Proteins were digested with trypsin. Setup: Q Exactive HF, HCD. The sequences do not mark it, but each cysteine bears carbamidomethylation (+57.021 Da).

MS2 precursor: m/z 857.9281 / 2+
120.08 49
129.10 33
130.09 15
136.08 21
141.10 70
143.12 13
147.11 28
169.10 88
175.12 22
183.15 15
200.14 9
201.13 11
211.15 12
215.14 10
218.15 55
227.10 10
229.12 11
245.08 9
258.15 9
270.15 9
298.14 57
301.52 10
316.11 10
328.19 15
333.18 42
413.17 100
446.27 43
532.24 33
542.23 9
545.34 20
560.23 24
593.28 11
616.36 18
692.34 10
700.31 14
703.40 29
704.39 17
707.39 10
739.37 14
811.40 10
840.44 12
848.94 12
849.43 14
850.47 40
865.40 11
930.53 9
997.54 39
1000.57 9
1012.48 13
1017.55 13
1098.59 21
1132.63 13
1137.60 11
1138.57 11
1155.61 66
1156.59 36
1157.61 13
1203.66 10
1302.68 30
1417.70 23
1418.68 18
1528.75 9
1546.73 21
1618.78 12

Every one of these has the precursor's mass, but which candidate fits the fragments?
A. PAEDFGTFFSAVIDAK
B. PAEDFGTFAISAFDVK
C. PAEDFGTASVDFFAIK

Pick A, PAEDFGTFFSAVIDAK. Matched b and y ions by option: 17 for A, 12 for B and 11 for C.

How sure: confident
Annotation:
413.17: b4
169.10: b2
141.10: a2
1155.61: y11
298.14: b3
218.15: y2
120.08: imm. F
446.27: y4
333.18: y3
850.47: y8
997.54: y9
532.24: a5
129.10: y1-H2O
1302.68: y12
703.40: y7
147.11: y1
560.23: b5
1417.70: y13
1098.59: y10
1546.73: y14
545.34: y5
130.09: y1-NH3
201.13: y2-NH3
1137.60: y11-H2O
229.12: int. ID
1138.57: y11-NH3
258.15: int. SAV
245.08: int. ED
1528.75: y14-H2O
270.15: a3
542.23: b5-H2O